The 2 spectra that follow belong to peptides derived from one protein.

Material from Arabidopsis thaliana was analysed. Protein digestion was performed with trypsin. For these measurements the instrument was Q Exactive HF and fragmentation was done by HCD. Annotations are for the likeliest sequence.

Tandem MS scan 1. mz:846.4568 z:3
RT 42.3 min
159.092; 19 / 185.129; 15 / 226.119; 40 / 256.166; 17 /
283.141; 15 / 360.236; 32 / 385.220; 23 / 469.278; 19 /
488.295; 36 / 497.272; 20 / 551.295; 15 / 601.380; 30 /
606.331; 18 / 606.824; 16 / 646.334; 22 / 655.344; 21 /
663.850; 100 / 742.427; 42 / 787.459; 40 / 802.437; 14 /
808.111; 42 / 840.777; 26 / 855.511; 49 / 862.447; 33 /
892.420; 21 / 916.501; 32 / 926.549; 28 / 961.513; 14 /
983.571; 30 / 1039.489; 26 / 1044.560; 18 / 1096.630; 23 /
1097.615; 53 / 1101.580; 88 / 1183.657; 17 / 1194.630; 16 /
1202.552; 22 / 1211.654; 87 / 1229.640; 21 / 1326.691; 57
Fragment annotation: 360.236 [y3]; 488.295 [y4]; 601.380 [y5]; 787.459 [y6]; 916.501 [y7]; 1044.560 [y8]; 1101.580 [y9]; 551.295 [y9++]; 1229.640 [y10]; 1326.691 [y11]; 663.850 [y11++]; 808.111 [y21+++]; 385.220 [b3]; 742.427 [b6]; 855.511 [b7]; 926.549 [b8]; 983.571 [b9]; 1097.615 [b10]; 1211.654 [b11]; 606.331 [b11++]; 655.344 [y11-NH3++]; 1194.630 [b11-NH3]; 1183.657 [a11]; 840.777 [precursor-NH3+++]; 185.129 [int IA]; 226.119 [int PQ]; 283.141 [int PQG]; 159.092 [imm W]
Proposed sequence: N[Deamidated]LRPFLIAGNNPQGQEWLQGRK (prob. 98%)

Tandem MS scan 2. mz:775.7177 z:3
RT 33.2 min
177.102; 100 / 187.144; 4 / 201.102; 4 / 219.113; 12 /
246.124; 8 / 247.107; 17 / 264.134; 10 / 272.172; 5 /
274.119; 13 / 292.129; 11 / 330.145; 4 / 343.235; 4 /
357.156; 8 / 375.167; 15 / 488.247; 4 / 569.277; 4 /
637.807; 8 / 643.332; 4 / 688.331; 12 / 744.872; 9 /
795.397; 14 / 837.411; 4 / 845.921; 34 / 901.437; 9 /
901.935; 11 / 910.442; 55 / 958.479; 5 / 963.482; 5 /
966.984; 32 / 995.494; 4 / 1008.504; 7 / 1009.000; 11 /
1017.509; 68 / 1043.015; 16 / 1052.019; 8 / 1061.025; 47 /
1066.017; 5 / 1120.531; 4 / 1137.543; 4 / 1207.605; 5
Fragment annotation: 272.172 [y2]; 963.482 [y8]; 1137.543 [y10]; 569.277 [y10++]; 637.807 [y11++]; 688.331 [y12++]; 744.872 [y13++]; 795.397 [y14++]; 845.921 [y15++]; 910.442 [y16++]; 966.984 [y17++]; 1017.509 [y18++]; 1061.025 [y19++]; 292.129 [b2]; 1120.531 [y10-NH3]; 901.437 [y16-H2O++]; 901.935 [y16-NH3++]; 958.479 [y17-NH3++]; 1008.504 [y18-H2O++]; 1009.000 [y18-NH3++]; 1052.019 [y19-H2O++]; 274.119 [b2-H2O]; 375.167 [b3-H2O]; 488.247 [b4-H2O]; 177.102 [a1]; 264.134 [a2]
Proposed sequence: [Carbamidomethyl]-FSTIETTLTHSSPMSYGRPR (prob. 85%) / other (prob. 15%)

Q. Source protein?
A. 12S seed storage protein CRB (CRB, P15456).

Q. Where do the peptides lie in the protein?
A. NLRPFLIAGNNPQGQEWLQGRK (180-201), FSTIETTLTHSSPMSYGRPR (435-454).

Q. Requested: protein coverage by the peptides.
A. The peptides cover 42 of the 455 residues, i.e. 9%.